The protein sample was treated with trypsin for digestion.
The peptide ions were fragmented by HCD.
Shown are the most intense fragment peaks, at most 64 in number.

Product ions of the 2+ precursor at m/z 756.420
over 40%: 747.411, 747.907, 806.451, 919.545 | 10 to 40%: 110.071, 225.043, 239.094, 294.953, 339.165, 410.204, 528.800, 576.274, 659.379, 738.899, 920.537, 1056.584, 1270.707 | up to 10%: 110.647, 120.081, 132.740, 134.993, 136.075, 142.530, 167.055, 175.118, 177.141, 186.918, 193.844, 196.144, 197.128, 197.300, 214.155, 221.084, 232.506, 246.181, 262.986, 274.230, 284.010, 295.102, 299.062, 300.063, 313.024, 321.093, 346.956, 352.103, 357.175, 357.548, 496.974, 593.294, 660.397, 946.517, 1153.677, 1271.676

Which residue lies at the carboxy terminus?
R, arginine.

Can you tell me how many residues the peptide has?
13 amino acid residues.

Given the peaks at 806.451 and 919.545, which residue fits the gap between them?
Taking the difference yields 113.094, in agreement with leucine or isoleucine (L/I), residue mass 113.084.

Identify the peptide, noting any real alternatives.
  QIDVHIFNAVSLR [99%]

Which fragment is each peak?
747.907 -> prec-NH3(2+), 806.451 -> y7, 747.411 -> prec-H2O(2+), 919.545 -> y8, 1056.584 -> y9, 528.800 -> y9(2+), 576.274 -> b5-NH3, 339.165 -> b3-H2O, 659.379 -> y6, 110.071 -> imm H, 1270.707 -> y11, 175.118 -> y1, 593.294 -> b5, 214.155 -> a2, 357.175 -> b3, 120.081 -> imm F

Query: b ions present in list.
b3 and b5.

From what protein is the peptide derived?
Kelch domain-containing protein 3 (KLHDC3, Q9BQ90), residues 43 to 55.